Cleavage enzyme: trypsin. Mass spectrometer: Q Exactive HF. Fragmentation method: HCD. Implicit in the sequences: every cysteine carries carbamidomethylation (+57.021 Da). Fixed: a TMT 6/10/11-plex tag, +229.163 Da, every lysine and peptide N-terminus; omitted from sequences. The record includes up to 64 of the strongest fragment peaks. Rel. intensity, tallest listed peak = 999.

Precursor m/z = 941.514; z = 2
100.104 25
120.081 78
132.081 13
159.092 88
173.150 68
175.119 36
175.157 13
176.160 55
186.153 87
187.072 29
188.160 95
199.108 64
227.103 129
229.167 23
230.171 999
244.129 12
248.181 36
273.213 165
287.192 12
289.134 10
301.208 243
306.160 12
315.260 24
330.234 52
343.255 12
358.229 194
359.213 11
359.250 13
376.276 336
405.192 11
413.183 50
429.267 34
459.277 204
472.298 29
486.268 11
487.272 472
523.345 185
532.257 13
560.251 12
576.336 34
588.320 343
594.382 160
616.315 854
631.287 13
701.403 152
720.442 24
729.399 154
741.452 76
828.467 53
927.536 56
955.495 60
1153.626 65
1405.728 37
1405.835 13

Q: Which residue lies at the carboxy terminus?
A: Residue: lysine (K).

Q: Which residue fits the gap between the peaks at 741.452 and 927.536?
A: The spacing comes out at 186.084. That corresponds to tryptophan (W), residue mass 186.079.

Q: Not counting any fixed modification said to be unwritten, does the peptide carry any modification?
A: No, none to report.

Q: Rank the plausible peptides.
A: AGEEIPEWFAFK, probability 99%

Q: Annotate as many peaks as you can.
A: 230.171 [whole tag] | 616.315 [b4] | 487.272 [b3] | 588.320 [a4] | 376.276 [y1] | 301.208 [b1] | 459.277 [a3] | 358.229 [b2] | 523.345 [y2] | 273.213 [a1] | 594.382 [y3] | 729.399 [b5] | 701.403 [a5] | 227.103 [internal PE] | 159.092 [W immonium] | 120.081 [F immonium] | 741.452 [y4] | 1153.626 [y7] | 199.108 [internal PE-28] | 955.495 [b7] | 927.536 [y5] | 330.234 [a2] | 413.183 [internal PEW] | 187.072 [internal GE] | 359.250 [y1-17] | 631.287 [internal PEWFA] | 560.251 [internal PEWF] | 405.192 [internal WFA]

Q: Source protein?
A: sulfate adenylyltransferase (EMIHUDRAFT_415495, R1DAZ7), residues 390 to 401.